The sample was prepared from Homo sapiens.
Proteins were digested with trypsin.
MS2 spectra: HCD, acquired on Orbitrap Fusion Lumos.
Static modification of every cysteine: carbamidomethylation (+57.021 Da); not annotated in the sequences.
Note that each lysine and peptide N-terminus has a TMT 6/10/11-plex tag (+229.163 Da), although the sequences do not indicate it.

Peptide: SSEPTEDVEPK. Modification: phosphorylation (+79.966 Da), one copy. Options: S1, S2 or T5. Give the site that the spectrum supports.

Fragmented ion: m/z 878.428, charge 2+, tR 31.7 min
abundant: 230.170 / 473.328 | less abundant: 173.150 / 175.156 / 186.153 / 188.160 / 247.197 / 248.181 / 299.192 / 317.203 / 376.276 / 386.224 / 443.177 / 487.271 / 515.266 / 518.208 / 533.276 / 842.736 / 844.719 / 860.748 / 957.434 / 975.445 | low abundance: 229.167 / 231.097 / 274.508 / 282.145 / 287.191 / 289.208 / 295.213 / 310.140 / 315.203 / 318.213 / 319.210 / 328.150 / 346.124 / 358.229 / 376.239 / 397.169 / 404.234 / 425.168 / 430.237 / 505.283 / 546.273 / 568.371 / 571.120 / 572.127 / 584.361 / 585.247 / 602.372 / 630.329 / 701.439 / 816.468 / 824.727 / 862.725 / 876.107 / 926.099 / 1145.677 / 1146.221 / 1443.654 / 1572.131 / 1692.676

T5, not S2, is consistent with b2 at 404.234, b3 at 533.276 and b4 at 630.329. Fits T5, not S1: b1 at 317.203, b2 at 404.234 and b3 at 533.276. The modification lies on T5, hence SSEPT[+79.9663]EDVEPK.

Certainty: very high
Interpreted peaks: {"230.170": "cleaved tag", "289.208": "a1", "317.203": "b1", "376.239": "a2", "376.276": "y1", "386.224": "b2-H2O", "404.234": "b2", "473.328": "y2", "505.283": "a3", "515.266": "b3-H2O", "533.276": "b3", "584.361": "y3-H2O", "602.372": "y3", "630.329": "b4", "701.439": "y4", "816.468": "y5", "957.434": "b7-H3PO4"}